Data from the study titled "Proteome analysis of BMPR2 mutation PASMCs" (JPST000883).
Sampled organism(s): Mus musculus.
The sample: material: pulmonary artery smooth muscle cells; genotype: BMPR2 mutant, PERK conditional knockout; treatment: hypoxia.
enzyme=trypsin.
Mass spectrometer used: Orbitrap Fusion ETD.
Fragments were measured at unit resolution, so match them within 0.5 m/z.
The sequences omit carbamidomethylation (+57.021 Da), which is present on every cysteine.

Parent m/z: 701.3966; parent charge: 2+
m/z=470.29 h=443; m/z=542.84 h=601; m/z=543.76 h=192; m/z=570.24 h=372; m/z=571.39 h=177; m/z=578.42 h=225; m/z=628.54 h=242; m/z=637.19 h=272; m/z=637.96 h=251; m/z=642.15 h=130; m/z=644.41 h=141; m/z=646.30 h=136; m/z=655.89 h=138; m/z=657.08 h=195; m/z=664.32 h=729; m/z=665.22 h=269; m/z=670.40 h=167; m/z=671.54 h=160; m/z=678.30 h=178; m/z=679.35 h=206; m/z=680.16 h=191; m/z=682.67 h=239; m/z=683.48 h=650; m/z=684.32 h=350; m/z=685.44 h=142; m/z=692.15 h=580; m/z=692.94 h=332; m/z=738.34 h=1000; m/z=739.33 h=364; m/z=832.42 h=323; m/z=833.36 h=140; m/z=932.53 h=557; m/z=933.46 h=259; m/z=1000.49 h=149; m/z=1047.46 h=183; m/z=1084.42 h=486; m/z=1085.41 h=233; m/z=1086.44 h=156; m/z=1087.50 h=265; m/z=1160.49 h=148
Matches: {"KLLDGHPAPASPAK": "99%"}
Chemical formula: C63H104N18O18 | Monoisotopic mass: 1400.7776 Da | Explained intensity: 51% | Source protein: Transmembrane protein 176B (Tmem176b, Q9R1Q6) | Taxon: Mus musculus | Measured neutral mass: 1400.779 Da | Residues whose order the peaks leave open: K1-L2, G5-H6, P7-A8, P9-A10, P12-K14
Peak annotations:
738.34	y8
664.32	b6
692.15	precursor-H2O^2
932.53	y10
470.29	b4
570.24	y6
739.33	y8 isotope
832.42	b8
665.22	b6 isotope
1087.50	b11
933.46	y10 isotope
1047.46	y11
571.39	y6 isotope
1000.49	b10
1160.49	y12
833.36	b8 isotope
646.30	b6-H2O